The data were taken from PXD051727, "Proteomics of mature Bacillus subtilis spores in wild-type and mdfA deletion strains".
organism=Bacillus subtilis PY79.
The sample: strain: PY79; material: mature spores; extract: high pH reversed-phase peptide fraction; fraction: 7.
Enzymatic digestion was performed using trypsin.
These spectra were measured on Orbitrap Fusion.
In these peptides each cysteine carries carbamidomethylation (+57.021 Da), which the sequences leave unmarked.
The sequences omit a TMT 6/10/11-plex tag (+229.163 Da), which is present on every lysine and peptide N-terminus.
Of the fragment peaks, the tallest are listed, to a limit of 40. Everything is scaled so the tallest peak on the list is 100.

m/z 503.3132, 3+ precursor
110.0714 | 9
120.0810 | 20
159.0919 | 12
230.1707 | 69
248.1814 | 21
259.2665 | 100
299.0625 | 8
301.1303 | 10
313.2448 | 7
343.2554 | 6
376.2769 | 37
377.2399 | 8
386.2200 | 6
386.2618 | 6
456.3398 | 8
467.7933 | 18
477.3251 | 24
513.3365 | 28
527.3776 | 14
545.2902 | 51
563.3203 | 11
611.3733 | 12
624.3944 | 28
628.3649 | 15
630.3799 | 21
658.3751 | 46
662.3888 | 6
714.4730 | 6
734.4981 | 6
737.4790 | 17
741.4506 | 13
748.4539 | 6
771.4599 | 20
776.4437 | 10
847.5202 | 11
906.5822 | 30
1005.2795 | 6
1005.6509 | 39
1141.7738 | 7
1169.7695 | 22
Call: NSNIIIFTK 0.99
Modifications: only the fixed ones; Formula: C64[13C]8H120N14[15N]2O18; Calculated monoisotopic mass: 1506.9176 Da; Intensity explained: 42%; Backbone bonds with an ion: 6 of 8; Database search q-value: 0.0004; Protein match: Uncharacterized protein YyaB (yyaB, P37523); Position in protein: 136-144; Measured neutral mass: 1506.918 Da; Residues whose order the peaks leave open: N1-N3
Peaks accounted for:
| m/z | ion |
|---|---|
| 376.2769 | y1 |
| 477.3251 | y2 |
| 624.3944 | y3 |
| 737.4790 | y4 |
| 545.2902 | b3 |
| 658.3751 | b4 |
| 771.4599 | b5 |
| 630.3799 | a4 |
| 120.0810 | Imm-F |
| 230.1707 | intact tag |